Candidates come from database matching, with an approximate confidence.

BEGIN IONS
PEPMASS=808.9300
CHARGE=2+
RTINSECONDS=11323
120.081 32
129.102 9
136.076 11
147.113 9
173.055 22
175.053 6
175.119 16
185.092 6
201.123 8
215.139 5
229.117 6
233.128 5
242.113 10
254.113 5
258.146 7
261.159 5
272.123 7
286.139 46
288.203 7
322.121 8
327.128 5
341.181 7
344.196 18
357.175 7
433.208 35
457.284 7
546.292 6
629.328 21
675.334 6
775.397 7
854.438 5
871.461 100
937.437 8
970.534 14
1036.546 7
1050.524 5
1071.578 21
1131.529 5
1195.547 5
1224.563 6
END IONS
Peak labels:
y(9)	871.461
b(2)	286.139
b(3)	433.208
imm. F	120.081
b(1)	173.055
b(5)-H2O	629.328
y(11)	1071.578
y(1)	175.119
y(10)	970.534
internal-TV	201.123
y(2)	288.203
a(2)	258.146
b(4)	546.292
y(9)-NH3	854.438
internal-IF	261.159
internal-LT	215.139
ID: [+43.0058]-EIFLTVPVGGGESLR - 0.99
Explained intensity: 66%
Taxon: Homo sapiens

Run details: Sampled organism(s): Homo sapiens. Experimental condition: run type: fraction series; strain: HEK293; material: cells; dose: 250 µg peptide; fraction: 01. The digestion used trypsin. Acquired with HCD fragmentation.